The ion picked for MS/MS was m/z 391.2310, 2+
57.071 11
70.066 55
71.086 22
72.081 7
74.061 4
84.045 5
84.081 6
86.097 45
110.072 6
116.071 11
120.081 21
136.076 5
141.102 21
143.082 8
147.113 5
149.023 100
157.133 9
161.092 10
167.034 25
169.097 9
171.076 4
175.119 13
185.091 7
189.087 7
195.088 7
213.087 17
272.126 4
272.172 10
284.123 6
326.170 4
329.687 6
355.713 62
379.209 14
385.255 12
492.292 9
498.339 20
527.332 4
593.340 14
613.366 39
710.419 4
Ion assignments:
m/z 175.12: y1 +R
m/z 272.17: y2 +P
m/z 385.26: y3 +I
m/z 498.34: y4 +I
m/z 613.37: y5 +D
m/z 710.42: y6 +P
m/z 355.71: y6++
m/z 169.10: b2 +AP
m/z 284.12: b3 +D
m/z 141.10: a2
m/z 185.09: int. PD-CO
m/z 213.09: int. PD
m/z 326.17: int. PDI
m/z 70.07: imm P
m/z 86.10: imm L/I
Proposed peptide: APDIIPR 99%
Mods: none
Theoretical neutral mass: 780.4494 Da
Precursor mass error: -2.5 ppm
Cleavages seen: 6 of 6
Source protein: Purine nucleosidase (Pden_4001, A1B973)
Residues: 138-144
Species: Paracoccus denitrificans
Precursor neutral mass: 780.447 Da
Stretches of unproven order: none

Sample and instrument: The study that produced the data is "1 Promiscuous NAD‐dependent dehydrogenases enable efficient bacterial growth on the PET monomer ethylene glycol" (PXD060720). Sample species: Paracoccus denitrificans SD1. Sample details: material: cells. Proteins were cut into peptides with trypsin. MS/MS on Orbitrap Exploris 480, fragmentation by HCD.